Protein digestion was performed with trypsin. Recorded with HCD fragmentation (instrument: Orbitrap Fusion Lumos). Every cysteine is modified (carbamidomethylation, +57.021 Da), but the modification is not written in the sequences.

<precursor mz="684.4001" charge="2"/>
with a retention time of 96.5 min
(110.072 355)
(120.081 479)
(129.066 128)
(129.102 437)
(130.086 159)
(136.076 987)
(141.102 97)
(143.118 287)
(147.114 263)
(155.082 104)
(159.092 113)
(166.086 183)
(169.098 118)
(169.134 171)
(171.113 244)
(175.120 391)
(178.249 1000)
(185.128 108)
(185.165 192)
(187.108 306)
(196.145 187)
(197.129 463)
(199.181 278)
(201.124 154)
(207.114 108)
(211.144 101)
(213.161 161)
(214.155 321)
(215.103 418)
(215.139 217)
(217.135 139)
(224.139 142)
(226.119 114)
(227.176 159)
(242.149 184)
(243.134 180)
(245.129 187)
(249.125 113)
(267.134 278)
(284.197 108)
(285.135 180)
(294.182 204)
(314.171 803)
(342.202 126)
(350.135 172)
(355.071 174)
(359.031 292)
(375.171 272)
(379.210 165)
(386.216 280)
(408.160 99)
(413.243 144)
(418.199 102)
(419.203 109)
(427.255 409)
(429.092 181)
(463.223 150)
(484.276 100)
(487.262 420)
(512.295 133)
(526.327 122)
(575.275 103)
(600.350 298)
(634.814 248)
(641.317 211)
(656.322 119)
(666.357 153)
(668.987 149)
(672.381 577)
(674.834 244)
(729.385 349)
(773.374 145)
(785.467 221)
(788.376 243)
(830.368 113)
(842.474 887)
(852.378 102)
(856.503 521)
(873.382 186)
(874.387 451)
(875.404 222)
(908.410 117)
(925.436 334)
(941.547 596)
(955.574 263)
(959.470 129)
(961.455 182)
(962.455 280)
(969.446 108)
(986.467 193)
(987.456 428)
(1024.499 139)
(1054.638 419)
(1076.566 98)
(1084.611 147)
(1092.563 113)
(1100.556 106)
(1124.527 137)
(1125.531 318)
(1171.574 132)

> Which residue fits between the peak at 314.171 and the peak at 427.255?
The gap equals 113.084 and corresponds to leucine or isoleucine (L/I), which has a residue mass of 113.084.

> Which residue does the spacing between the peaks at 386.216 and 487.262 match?
Here the gap is 101.046, a match for threonine (T) with its residue mass of 101.048.

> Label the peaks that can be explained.
175.120 [y1], 187.108 [a2], 215.103 [b2], 314.171 [b3], 342.202 [internal-VLE], 386.216 [y3], 427.255 [b4], 487.262 [y4], 526.327 [b5], 600.350 [y5], 729.385 [y6], 842.474 [y7], 941.547 [y8], 1054.638 [y9]

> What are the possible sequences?
  DVVLVLELTPNR: very high